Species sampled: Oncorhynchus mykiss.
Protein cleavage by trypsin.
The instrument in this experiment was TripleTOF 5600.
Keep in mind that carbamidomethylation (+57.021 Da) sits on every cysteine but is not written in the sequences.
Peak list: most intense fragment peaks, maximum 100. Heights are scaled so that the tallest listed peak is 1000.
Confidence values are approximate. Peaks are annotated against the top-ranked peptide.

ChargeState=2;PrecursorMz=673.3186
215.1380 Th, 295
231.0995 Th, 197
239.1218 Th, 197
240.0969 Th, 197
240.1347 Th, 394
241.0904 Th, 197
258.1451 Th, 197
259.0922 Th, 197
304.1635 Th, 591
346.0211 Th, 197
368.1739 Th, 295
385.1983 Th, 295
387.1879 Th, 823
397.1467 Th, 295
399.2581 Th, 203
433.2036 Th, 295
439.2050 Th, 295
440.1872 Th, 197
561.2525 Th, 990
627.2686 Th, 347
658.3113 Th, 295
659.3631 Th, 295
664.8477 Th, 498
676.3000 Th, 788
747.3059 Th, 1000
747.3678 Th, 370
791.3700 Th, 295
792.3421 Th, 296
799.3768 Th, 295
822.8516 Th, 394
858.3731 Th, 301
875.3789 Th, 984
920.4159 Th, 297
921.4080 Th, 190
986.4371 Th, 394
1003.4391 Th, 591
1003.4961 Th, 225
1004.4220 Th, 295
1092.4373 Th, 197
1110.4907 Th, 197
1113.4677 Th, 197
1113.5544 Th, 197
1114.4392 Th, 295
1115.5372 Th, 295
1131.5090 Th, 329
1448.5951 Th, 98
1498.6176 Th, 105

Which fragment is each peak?
304.1635 = y2 +ER, 433.2036 = y3 +E, 561.2525 = y5 +GA, 676.3000 = y6 +D, 875.3789 = y8 +QA, 1003.4391 = y9 +Q, 1131.5090 = y10 +Q, 215.1380 = b2 +TL, 858.3731 = y8-NH3, 986.4371 = y9-NH3

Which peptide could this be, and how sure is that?
TLQQQADGAEER
Confidence: near certain, 99%

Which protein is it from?
Tropomyosin alpha-1 chain (GSONMT00054284001, A0A060X0I2), residues 16 to 27; it is shared, with other genes numbering 2.